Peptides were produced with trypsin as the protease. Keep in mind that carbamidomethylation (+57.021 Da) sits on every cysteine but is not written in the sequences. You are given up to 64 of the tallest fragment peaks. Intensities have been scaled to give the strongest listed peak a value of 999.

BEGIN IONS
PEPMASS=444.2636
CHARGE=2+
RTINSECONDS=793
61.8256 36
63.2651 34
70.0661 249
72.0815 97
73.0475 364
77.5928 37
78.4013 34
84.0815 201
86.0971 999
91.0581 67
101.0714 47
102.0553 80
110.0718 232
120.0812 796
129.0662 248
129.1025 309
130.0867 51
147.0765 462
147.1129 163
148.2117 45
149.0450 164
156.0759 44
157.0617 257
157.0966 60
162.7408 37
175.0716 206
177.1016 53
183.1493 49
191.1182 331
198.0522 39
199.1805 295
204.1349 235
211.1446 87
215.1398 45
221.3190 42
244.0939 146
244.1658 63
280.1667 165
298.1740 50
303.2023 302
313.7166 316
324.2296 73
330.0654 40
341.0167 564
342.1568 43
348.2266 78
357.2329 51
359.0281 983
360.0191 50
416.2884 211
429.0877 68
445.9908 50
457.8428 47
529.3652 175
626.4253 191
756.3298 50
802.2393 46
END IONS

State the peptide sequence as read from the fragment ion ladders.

Precursor at m/z 444.2636 and 2+, hence neutral mass 886.513 Da.

y ions read from the C-terminal end; the starting point is water plus a proton (19.018):
y1 147.1129: +128.0951 = K
y2 204.1349: +57.0220 = G
y3 303.2023: +99.0674 = V
y4 416.2884: +113.0861 = L/I
y6 626.4253: +210.1369 = perhaps L/I + P (order unknown)
The gap from the last y ion to the whole peptide (MH+) is 261.09, which corresponds to perhaps C(+57.02) + T, or F + N, or M(+15.99) + N (order unknown)

These singly charged ions give only part of the sequence: (261.09 Da)(210.1369 Da)LVGK. Each L may be isoleucine.

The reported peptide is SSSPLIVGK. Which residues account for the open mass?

261.09 Da is SSS, whose residues add up to 261.096.
210.1369 Da is PL, whose residues add up to 210.137.
Peptide mass: 886.512 Da (calculated).

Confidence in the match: high
Assignments:
ion	m/z
y(1)	147.1129
y(2)	204.1349
y(3)	303.2023
y(4)	416.2884
y(6)	626.4253
y(6)++	313.7166
y(7)++	357.2329
b(2)	175.0716
y(1)-H2O	129.1025
y(1)-NH3	130.0867
y(7)-H2O++	348.2266
b(2)-H2O	157.0617
b(3)-H2O	244.0939
a(2)	147.0765
internal-VG	157.0966
internal-PL-CO	183.1493
internal-PL	211.1446
internal-PLI	324.2296
imm(P)	70.0661
imm(V)	72.0815
imm(K-NH3)	84.0815
imm(L/I)	86.0971